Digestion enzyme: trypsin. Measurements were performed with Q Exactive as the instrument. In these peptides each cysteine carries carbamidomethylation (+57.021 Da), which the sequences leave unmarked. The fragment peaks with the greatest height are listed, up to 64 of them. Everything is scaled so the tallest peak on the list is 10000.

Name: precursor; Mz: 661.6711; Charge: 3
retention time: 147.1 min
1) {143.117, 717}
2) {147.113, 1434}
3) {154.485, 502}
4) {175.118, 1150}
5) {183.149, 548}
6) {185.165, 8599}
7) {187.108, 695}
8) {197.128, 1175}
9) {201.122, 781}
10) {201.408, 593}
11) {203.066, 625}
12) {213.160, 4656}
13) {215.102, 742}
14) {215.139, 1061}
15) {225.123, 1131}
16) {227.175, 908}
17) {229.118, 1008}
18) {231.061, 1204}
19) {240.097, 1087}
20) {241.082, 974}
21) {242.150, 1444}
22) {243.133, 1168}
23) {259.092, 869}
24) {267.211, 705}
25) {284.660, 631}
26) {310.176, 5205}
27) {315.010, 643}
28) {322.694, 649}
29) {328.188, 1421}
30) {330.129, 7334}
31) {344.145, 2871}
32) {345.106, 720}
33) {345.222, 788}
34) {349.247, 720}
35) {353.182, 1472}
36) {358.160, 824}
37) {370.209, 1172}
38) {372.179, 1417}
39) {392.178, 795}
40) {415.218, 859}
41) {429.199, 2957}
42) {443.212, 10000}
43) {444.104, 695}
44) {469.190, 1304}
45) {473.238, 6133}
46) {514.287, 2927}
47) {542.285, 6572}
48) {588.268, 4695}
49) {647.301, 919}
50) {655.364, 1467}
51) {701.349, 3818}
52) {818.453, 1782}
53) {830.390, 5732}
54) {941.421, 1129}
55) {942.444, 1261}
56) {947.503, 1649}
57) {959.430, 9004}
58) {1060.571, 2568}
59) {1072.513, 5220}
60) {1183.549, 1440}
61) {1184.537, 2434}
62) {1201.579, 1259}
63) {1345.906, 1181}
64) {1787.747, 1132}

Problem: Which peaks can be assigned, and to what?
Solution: [(443.212, "b4+"), (959.430, "y7+"), (185.165, "a2+"), (330.129, "int(DDV)"), (542.285, "b5+"), (473.238, "y3+"), (830.390, "y6+"), (1072.513, "y8+"), (310.176, "y2+"), (588.268, "y4+"), (213.160, "b2+"), (701.349, "y5+"), (514.287, "a5+"), (344.145, "int(IDD)"), (655.364, "b6+"), (242.150, "int(LQ)"), (1183.549, "y9-NH3+"), (147.113, "y1+"), (328.188, "b3+"), (372.179, "int(LEE)"), (231.061, "int(DD)"), (370.209, "int(LQQ)"), (243.133, "int(LE)"), (225.123, "int(LE-H2O)"), (941.421, "y7-H2O+"), (215.139, "int(LE-CO)"), (229.118, "int(ID)"), (241.082, "int(EE-H2O)"), (259.092, "int(EE)"), (415.218, "a4+"), (358.160, "int(ELD)"), (392.178, "int(LDY)"), (201.122, "int(ID-CO)"), (215.102, "int(DV)"), (187.108, "int(DV-CO)"), (203.066, "int(DD-CO)")]

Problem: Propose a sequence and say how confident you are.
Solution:
1. VIDDVLQQLEELDYYK	0.99

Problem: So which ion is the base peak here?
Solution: The m/z 443.212 peak is b4+, meaning the first 4 residues (VIDD), charge 1+.

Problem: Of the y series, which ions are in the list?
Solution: y1, y2, y3, y4, y5, y6, y7 and y8.

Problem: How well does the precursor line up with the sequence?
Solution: Computed m/z 661.6701, giving +1.5 ppm error.

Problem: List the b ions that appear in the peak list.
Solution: b2, b3, b4, b5 and b6.